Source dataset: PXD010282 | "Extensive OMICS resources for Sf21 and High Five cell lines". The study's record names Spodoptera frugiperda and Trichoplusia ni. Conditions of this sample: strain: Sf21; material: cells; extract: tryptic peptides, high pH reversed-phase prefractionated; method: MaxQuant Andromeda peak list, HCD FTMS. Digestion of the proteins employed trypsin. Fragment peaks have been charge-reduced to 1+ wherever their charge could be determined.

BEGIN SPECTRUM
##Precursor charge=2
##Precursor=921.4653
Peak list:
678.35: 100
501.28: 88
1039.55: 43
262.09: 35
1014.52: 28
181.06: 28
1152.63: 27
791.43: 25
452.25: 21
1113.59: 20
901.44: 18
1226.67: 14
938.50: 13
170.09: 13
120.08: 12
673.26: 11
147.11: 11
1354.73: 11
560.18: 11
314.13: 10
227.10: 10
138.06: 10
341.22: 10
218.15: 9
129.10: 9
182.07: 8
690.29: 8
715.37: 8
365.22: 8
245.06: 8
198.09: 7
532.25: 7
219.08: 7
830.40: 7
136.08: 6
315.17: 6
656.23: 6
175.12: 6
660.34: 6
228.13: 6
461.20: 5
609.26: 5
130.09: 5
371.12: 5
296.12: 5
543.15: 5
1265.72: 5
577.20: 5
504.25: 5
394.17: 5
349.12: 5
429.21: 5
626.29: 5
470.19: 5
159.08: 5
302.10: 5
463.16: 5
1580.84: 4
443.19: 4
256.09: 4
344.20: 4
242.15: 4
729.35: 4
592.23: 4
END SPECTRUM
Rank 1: NM(ox)SNNLITFLPESFAK
Conf.: high
Next best: -
PTMs: oxidation on M2 | Elemental formula: C82H128N20O26S | Matched intensity: 56% | Protein: Leucine-rich repeat-containing protein 57 (LOC118262458, A0A2H1WH15) | Location: 90-105 | Species: Spodoptera frugiperda | Precursor neutral mass: 1840.916 Da | Stretches of unproven order: N1-M2, P11-E12
Interpreted peaks: imm F = 120.08 | y1-H2O = 129.10 | y1-NH3 = 130.09 | y1 = 147.11 | b2-CH4SO = 198.09 | y2 = 218.15 | PE internal = 227.10 | NL internal = 228.13 | b2-NH3 = 245.06 | b2 = 262.09 | PES-H2O internal = 296.12 | PES internal = 314.13 | NLI internal = 341.22 | b3 = 349.12 | y3 = 365.22 | SNNL internal = 429.21 | y4 = 452.25 | PESF internal = 461.20 | b4 = 463.16 | b5-NH3 = 560.18 | b5 = 577.20 | b6-CH4SO = 626.29 | y6-H2O = 660.34 | b6-NH3 = 673.26 | y6 = 678.35 | b6 = 690.29 | y7 = 791.43 | y8 = 938.50 | y9 = 1039.55 | y10 = 1152.63 | y11 = 1265.72 | y14 = 1580.84